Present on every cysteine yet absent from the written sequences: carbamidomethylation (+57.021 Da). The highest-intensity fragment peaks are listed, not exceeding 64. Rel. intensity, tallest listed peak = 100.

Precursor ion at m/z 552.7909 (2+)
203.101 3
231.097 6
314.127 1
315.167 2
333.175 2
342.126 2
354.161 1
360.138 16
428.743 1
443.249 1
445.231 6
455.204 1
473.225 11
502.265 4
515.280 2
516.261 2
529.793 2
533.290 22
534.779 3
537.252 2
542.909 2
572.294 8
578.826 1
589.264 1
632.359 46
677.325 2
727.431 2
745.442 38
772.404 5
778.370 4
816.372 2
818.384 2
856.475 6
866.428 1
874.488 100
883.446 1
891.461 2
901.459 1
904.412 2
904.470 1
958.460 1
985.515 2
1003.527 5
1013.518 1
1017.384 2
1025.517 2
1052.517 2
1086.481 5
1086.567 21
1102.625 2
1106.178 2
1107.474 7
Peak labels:
a(2)	203.101
b(2)	231.097
y(3)-H2O	315.167
y(3)	333.175
b(3)-H2O	342.126
b(3)	360.138
y(7)-H2O 2+	428.743
a(4)	445.231
b(4)	473.225
y(8) 2+	502.265
y(4)-H2O	515.280
y(4)-NH3	516.261
y(4)	533.290
b(5)	572.294
y(5)	632.359
y(6)-H2O	727.431
y(6)	745.442
b(6)	772.404
y(7)-H2O	856.475
y(7)	874.488
b(7)-H2O	883.446
b(7)	901.459
b(8)	958.460
y(8)-H2O	985.515
y(8)	1003.527
Best hit: TEEIVK(+72.02)EGK
Confidence: fairly high, 90%
Mods: lactylation on K6
Chemical formula: C47H81N11O19
Calculated mass: 1103.5710 Da
Matched intensity: 80%
Taxon: Mus musculus

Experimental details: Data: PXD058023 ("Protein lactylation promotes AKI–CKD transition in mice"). The biological source of the sample is Mus musculus. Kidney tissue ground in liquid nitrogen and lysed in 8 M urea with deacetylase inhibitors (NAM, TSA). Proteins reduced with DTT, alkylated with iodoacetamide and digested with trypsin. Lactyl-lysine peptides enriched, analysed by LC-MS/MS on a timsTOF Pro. Digestion: trypsin. The peptides were measured on timsTOF Pro. Where isotope peaks gave a fragment's charge, it was converted to its singly charged m/z.